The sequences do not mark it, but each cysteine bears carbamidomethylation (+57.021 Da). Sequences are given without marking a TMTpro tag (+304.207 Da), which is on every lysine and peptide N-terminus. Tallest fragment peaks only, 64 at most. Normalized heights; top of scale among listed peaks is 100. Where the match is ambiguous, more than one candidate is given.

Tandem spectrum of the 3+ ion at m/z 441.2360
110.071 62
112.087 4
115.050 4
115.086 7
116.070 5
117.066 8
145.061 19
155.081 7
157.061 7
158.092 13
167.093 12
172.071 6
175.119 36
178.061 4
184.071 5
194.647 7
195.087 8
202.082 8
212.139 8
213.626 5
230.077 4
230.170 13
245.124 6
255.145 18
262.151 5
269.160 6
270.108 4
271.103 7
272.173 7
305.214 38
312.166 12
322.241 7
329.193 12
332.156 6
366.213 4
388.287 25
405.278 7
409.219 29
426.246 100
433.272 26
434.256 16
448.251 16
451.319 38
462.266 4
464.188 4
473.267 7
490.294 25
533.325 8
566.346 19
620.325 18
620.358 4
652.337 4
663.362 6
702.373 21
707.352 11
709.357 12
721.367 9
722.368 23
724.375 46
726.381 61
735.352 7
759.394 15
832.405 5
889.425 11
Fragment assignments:
y1 +R: 175.119
y2 +P: 272.173
y3 +G: 329.193
y4 +P: 426.246
y4++: 213.626
y6 +GH: 620.325
y7 +N(deam): 735.352
y8 +P: 832.405
y9 +G: 889.425
b1 +Q: 433.272
b2 +G: 490.294
b4 +PN(deam): 702.373
b5 +G: 759.394
y1-NH3: 158.092
y2-NH3: 255.145
y3-NH3: 312.166
y4-NH3: 409.219
b2-NH3: 473.267
a1: 405.278
internal GP: 155.081
internal GH-CO: 167.093
internal GH: 195.087
internal GPN(deam): 270.108
Imm-H: 110.071
Imm-R-NH3: 112.087
whole tag: 305.214
Proposed sequence: QGPN(deam)GHPGPR
ID confidence: near certain, 99%
Modified residues: deamidation on N4
Theoretical neutral mass: 1320.6859 Da
Intensity explained: 53%
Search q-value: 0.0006
From protein: Collagen alpha-2(IX) chain (Col9a2, Q07643)
Protein positions: 569-578
Precursor neutral mass: 1320.686 Da
Order not shown by the fragments: none

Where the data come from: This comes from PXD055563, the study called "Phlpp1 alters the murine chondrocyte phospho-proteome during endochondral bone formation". The sample was sourced from Mus musculus. Recorded for this sample: material: chondrocytes; extract: total protein (unenriched); fraction: 02. Proteins were subjected to digestion with trypsin. The peptides were measured on Orbitrap Fusion Lumos.